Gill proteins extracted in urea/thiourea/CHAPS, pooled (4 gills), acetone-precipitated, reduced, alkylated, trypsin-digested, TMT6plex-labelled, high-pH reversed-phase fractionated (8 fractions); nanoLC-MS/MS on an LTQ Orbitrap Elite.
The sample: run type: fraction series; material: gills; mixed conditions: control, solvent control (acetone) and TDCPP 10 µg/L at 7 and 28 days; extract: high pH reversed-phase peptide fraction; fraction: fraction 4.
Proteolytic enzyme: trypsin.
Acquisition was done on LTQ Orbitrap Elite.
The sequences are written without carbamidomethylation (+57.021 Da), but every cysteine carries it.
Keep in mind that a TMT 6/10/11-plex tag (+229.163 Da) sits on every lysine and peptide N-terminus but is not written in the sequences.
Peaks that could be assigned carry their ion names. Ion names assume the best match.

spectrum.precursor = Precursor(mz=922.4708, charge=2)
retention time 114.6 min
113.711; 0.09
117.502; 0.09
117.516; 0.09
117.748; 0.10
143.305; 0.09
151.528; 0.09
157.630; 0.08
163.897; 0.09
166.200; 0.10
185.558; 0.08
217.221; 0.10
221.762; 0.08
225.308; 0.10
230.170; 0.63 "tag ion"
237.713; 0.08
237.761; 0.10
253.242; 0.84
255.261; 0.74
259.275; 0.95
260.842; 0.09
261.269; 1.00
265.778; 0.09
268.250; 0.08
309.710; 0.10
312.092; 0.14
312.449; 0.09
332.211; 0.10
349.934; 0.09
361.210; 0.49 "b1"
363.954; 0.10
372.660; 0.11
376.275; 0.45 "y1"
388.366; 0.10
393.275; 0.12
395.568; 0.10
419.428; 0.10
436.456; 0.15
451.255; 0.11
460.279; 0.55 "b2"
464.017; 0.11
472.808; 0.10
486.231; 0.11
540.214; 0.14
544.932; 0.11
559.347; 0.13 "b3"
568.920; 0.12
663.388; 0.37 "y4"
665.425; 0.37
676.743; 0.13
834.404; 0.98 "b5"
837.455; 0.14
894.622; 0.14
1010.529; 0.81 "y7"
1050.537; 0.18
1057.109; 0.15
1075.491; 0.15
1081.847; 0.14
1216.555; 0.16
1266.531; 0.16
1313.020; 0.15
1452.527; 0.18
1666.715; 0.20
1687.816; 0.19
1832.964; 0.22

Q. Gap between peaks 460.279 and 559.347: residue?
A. The step is 99.068; valine (V) has residue mass 99.068 and matches it.

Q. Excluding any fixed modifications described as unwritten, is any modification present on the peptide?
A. No, nothing to report.

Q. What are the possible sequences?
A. MVVCDPSYATDK
Chance of being right: 0.98
Other candidates: -

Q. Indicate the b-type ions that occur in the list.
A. b1, b2, b3 and b5.